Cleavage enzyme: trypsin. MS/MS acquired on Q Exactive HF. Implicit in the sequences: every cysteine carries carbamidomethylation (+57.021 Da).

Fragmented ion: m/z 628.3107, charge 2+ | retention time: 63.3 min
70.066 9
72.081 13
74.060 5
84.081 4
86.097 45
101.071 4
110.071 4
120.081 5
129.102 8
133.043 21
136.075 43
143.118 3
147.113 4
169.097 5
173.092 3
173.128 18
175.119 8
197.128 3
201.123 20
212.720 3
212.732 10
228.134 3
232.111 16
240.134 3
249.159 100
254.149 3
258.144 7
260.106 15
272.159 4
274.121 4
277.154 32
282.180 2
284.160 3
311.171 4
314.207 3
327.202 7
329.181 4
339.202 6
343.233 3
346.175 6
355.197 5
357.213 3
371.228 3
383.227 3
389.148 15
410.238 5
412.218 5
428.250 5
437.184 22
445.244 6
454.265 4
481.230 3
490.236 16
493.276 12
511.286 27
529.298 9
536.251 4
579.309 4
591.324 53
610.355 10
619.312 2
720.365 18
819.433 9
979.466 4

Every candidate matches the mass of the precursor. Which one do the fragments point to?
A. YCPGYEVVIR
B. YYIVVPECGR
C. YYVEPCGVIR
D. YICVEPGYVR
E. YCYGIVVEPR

Final answer: D, YICVEPGYVR. For the b and y ions, the match counts are 1 for A, 1 for B, 1 for C, 9 for D and 1 for E.

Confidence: confident, 99%
Annotated peaks:
mz,ion
70.066,imm(P)
72.081,imm(V)
86.097,imm(L/I)
133.043,imm(C(cam))
136.075,imm(Y)
175.119,y1
232.111,int(CV-28)
249.159,a2
260.106,int(CV)
274.121,int(IC)
277.154,b2
389.148,int(CVE)
437.184,b3
481.230,y8-18(2+)
490.236,y8(2+)
536.251,b4
591.324,y5
720.365,y6
819.433,y7
979.466,y8